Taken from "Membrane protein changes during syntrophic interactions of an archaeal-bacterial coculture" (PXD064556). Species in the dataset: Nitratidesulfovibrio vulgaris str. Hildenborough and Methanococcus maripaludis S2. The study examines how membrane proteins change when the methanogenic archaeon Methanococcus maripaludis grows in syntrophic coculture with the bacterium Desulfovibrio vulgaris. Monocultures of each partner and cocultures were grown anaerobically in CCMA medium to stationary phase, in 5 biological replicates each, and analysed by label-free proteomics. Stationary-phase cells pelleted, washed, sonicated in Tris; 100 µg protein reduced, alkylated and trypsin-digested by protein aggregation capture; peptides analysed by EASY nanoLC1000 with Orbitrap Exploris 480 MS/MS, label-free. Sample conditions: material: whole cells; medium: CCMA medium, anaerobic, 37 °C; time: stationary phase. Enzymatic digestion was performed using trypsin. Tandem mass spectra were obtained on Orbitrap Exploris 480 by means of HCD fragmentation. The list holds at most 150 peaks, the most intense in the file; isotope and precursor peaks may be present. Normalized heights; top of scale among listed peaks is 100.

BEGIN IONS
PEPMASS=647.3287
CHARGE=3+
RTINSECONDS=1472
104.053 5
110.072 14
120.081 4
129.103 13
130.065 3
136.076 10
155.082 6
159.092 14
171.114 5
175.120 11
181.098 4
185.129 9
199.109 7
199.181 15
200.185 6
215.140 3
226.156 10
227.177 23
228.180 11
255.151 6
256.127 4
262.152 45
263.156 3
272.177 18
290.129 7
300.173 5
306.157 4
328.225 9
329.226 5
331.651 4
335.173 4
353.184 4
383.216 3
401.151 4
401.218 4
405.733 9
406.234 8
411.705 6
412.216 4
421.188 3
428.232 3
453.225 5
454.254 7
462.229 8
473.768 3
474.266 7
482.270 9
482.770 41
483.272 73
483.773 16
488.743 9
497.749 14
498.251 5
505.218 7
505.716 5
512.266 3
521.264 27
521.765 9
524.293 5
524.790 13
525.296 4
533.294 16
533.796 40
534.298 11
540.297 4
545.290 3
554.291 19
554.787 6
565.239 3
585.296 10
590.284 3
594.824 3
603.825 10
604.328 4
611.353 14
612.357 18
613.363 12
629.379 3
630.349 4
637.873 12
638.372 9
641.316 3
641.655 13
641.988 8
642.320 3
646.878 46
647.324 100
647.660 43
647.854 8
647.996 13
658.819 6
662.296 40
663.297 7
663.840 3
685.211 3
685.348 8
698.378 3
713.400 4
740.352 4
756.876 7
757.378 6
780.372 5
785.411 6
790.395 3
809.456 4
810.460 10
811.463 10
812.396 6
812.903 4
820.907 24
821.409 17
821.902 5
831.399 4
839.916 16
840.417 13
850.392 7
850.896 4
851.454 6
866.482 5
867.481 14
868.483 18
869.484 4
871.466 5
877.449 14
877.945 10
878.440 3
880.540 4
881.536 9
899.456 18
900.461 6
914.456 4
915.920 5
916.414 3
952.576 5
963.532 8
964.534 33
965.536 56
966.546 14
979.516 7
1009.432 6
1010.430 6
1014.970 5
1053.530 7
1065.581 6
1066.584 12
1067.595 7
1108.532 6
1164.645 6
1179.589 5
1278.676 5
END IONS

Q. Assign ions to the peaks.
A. 175.120 -> y1; 262.152 -> y2; 565.239 -> y5; 662.296 -> y6; 331.651 -> y6 2+; 790.395 -> y7; 521.264 -> y10 2+; 663.840 -> y12 2+; 756.876 -> y13 2+; 820.907 -> y14 2+; 877.449 -> y15 2+; 300.173 -> b2; 428.232 -> b3; 899.456 -> b6; 1053.530 -> b8; 1278.676 -> b10; 839.916 -> b14 2+; 812.396 -> y14-NH3 2+; 831.399 -> b14-NH3 2+; 272.177 -> a2; 871.466 -> a6; 641.655 -> parent-NH3 3+; 647.324 -> parent 3+; 401.151 -> int(PMGD); 104.053 -> imm M; 159.092 -> imm W; 263.156 -> y2 M+1; 521.765 -> y10 2+ M+1; 641.988 -> parent-NH3 3+ M+1; 642.320 -> parent-NH3 3+ M+2; 647.660 -> parent 3+ M+1; 647.996 -> parent 3+ M+2; 663.297 -> y6 M+1; 757.378 -> y13 2+ M+1; 812.903 -> y14-NH3 2+ M+1; 821.409 -> y14 2+ M+1; 840.417 -> b14 2+ M+1; 877.945 -> y15 2+ M+1; 878.440 -> y15 2+ M+2; 900.461 -> b6 M+1

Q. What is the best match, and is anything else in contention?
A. WLQWREPGPKPMGDSR
Est. probability: 99%
Likely interfering peptide: WRADGVHTALVPTMGYYHAGHESLMAHAR, charge 5, m/z 647.72; its peaks: 383.216 -> y3; 454.254 -> y4; 585.296 -> y5; 685.348 -> b6; 698.378 -> y6; 785.411 -> y7; 914.456 -> y8; 1108.532 -> y10